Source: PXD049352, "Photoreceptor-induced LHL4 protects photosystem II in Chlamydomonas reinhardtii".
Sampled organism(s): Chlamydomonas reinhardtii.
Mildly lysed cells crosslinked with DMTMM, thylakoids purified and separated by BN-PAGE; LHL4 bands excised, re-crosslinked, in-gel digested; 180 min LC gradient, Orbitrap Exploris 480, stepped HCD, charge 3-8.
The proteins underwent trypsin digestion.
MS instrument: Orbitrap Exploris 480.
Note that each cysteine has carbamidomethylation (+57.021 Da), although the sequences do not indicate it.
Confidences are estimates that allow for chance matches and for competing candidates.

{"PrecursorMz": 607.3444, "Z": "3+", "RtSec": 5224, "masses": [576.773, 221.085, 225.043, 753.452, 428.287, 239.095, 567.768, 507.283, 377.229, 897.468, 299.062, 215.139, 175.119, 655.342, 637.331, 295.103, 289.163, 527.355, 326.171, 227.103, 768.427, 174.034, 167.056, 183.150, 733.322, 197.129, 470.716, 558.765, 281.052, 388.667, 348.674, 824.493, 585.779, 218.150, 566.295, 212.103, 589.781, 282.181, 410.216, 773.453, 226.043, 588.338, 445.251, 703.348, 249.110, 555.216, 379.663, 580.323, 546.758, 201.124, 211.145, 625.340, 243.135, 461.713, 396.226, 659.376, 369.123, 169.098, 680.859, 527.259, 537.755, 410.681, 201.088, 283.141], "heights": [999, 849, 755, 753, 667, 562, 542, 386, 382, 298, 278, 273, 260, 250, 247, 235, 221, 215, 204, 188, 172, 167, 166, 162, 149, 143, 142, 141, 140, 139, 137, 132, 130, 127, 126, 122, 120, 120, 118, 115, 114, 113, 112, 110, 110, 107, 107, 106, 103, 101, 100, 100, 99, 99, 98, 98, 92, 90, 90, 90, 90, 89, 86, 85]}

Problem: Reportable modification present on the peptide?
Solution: No, none.

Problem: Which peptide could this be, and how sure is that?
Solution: NPALSTALEVAPEVPLAK
Confidence: almost certain
Not ruled out: none close

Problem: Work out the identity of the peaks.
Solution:
- y7, 753.452
- y4, 428.287
- y7^2+, 377.229
- b9, 897.468
- b7, 655.342
- b7-H2O, 637.331
- y5, 527.355
- internal PEV, 326.171
- b8, 768.427
- y8, 824.493
- y2, 218.150
- b6-H2O, 566.295
- b2, 212.103
- internal PAL, 282.181
- y2-NH3, 201.124
- b4, 396.226
- b3, 283.141

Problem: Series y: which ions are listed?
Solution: y2, y4, y5, y7 and y8.

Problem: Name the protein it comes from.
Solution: Carbonic anhydrase (CAH3, Q39588), residues 205 to 222.

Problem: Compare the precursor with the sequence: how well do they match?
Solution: Since the calculated m/z is 607.3436, the error works out to +1.2 ppm.